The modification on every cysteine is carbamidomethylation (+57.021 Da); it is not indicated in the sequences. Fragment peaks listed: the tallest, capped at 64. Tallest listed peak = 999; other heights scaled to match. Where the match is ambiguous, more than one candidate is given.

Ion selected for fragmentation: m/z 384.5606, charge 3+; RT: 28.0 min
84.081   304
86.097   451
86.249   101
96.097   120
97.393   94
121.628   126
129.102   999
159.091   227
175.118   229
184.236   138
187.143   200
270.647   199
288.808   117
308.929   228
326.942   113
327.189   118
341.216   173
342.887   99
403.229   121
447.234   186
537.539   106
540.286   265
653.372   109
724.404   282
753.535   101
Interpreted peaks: 175.12 [y1 +R], 403.23 [y3 +VE], 540.29 [y4 +H], 270.65 [y4^2+], 653.37 [y5 +I], 327.19 [y5^2+], 724.40 [y6 +A], 447.23 [y7-17^2+], 84.08 [imm. K-17], 86.10 [imm. L/I], 159.09 [imm. W]
Sequence: LKWAIHVER
ID confidence: 98%
Modifications: none
Chemical formula: C54H86N16O12
Calculated monoisotopic mass: 1150.6611 Da
Share of listed intensity explained: 48%
Bonds covered: 5 of 8
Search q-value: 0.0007
Neutral mass: 1150.660 Da
Order taken from the database: L1-W3, V7-E8

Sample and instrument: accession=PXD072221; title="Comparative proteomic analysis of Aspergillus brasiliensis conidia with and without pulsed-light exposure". Source species: Aspergillus brasiliensis CBS 101740. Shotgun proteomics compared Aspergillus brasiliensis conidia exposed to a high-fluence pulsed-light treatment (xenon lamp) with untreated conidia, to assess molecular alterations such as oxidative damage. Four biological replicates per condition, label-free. Recorded for this sample: strain: CBS 101740; material: conidia; treatment: pulsed light; dose: 1.24 J/cm2. Proteins were subjected to digestion with trypsin. Tandem mass spectra were obtained on Q Exactive HF.